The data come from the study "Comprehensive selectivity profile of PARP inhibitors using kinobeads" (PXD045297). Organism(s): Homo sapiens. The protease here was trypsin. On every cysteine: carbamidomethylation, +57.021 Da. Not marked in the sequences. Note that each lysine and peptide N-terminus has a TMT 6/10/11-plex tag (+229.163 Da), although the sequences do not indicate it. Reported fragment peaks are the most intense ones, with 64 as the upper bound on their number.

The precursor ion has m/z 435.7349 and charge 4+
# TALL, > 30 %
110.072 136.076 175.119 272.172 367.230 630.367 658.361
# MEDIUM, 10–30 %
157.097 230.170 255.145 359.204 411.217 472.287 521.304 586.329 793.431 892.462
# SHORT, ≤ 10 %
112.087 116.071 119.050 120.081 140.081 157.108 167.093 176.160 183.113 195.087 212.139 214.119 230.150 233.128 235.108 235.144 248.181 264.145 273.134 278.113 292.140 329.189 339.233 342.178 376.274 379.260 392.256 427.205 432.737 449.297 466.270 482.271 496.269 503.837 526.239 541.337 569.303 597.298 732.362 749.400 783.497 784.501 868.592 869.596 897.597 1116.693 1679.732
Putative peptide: HPGHYAVYNLSPR (confidence 99%)
Calculated mass: 1738.9106 Da; Intensity explained: 79%; Backbone bonds with an ion: 11 of 12; Species: Homo sapiens; Stretches of unproven order: P2-G3
Peak annotations:
  110.07 immonium H
  112.09 immonium R-NH3
  136.08 immonium Y
  157.11 y1-H2O
  167.09 int. GH-CO
  175.12 y1
  195.09 int. GH
  230.17 whole tag
  235.11 int. YA
  255.15 y2-NH3
  272.17 y2
  278.11 int. YN
  292.14 int. PGH
  339.23 a1
  342.18 y3-NH3
  359.20 y3
  367.23 b1
  411.22 b5^2+
  472.29 y4
  496.27 b7^2+
  521.30 b3
  526.24 int. PGHYA
  569.30 y5-NH3
  586.33 y5
  630.37 a4
  658.36 b4
  732.36 y6-NH3
  749.40 y6
  892.46 b6